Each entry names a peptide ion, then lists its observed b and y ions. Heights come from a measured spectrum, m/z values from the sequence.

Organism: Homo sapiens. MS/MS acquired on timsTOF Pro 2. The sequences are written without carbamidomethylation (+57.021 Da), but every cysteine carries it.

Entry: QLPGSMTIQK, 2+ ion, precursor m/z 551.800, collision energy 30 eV
242.150 38 b2+
339.203 94 b3+
388.255 94 y3+
489.303 166 y4+
614.297 35 b6+
620.344 229 y5+
707.376 177 y6+
715.344 187 b7+
764.397 132 y7+
861.450 999 y8+
956.487 125 b9+
974.534 42 y9+

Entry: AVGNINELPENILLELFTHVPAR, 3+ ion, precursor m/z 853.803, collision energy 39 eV
290.172 495 y5++
342.177 571 b4+
343.209 657 y3+
442.277 457 y4+
455.261 780 b5+
470.772 266 y8++
569.304 447 b6+
579.336 571 y5+
591.835 457 y10++
648.377 542 y11++
680.384 219 y6+
698.347 409 b7+
761.941 352 y13++
811.431 409 b8+
826.462 304 y14++
827.452 495 y7+
874.988 999 y15++
908.484 247 b9+
931.530 799 y16++
940.536 285 y8+
996.052 105 y17++
1053.073 485 y18++
1059.565 466 b19++
1069.579 333 y9+
1109.615 542 y19++
1151.569 200 b11+
1182.663 428 y10+
1195.147 638 y21++

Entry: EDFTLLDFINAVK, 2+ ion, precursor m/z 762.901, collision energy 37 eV
245.077 396 b2+
246.181 67 y2+
317.218 101 y3+
392.145 358 b3+
431.261 273 y4+
493.193 554 b4+
544.345 177 y5+
606.277 235 b5+
691.414 425 y6+
719.361 109 b6+
806.441 941 y7+
834.388 63 b7+
919.525 999 y8+
981.456 78 b8+
1032.609 259 y9+
1094.540 34 b9+
1133.656 209 y10+
1279.620 50 b11+
1280.725 76 y11+

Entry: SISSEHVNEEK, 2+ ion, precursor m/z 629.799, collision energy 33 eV
276.155 999 y2+
519.241 396 y4+
618.309 333 y5+
755.368 351 y6+
971.443 288 y8+
983.443 198 b9+
1058.475 342 y9+

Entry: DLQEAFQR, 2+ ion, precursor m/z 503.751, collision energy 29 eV
229.118 222 b2+
303.178 350 y2+
357.177 380 b3+
450.246 859 y3+
486.219 76 b4+
521.283 836 y4+
557.257 193 b5+
650.326 999 y5+
778.384 730 y6+
891.468 146 y7+